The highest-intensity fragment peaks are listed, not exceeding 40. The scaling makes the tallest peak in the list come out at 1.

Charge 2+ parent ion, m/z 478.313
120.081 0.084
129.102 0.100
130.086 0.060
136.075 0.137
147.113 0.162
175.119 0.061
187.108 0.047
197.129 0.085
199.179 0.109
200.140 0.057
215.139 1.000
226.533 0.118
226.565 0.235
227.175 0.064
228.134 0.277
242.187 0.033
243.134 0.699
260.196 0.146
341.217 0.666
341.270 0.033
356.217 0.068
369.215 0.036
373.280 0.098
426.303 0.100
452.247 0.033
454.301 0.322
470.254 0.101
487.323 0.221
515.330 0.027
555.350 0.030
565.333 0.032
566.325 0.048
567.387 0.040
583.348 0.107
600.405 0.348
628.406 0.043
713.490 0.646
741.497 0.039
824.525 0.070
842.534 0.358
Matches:
* LEIINLIK	99%
Chemical formula: C45H82N10O12
Intensity explained: 82%
Cleavages seen: 7 of 7
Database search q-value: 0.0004
From protein: 4Fe-4S dicluster domain-containing protein (CBS1_01715, A0ABX5QUE9)
Organism: Fervidobacterium changbaicum
Measured neutral mass: 954.611 Da
Assignments:
120.081 0.084 ?
129.102 0.100 y1-H2O
130.086 0.060 y1-NH3
136.075 0.137 ?
147.113 0.162 y1
175.119 0.061 ?
187.108 0.047 ?
197.129 0.085 ?
199.179 0.109 int. II-CO
200.140 0.057 int. IN-CO
215.139 1.000 a2
226.533 0.118 ?
226.565 0.235 ?
227.175 0.064 int. II
228.134 0.277 int. IN
242.187 0.033 y2-H2O
243.134 0.699 b2
260.196 0.146 y2
341.217 0.666 int. IIN
341.270 0.033 ?
356.217 0.068 b3
369.215 0.036 ?
373.280 0.098 y3
426.303 0.100 ?
452.247 0.033 ?
454.301 0.322 int. IINL
470.254 0.101 ?
487.323 0.221 y4
515.330 0.027 ?
555.350 0.030 a5
565.333 0.032 b5-H2O
566.325 0.048 ?
567.387 0.040 ?
583.348 0.107 b5
600.405 0.348 y5
628.406 0.043 ?
713.490 0.646 y6
741.497 0.039 ?
824.525 0.070 y7-H2O
842.534 0.358 y7

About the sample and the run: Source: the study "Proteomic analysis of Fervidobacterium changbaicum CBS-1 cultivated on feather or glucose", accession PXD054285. Source species: Fervidobacterium changbaicum. The peptides come from proteins digested with trypsin. Acquisition instrument: Orbitrap Exploris 480.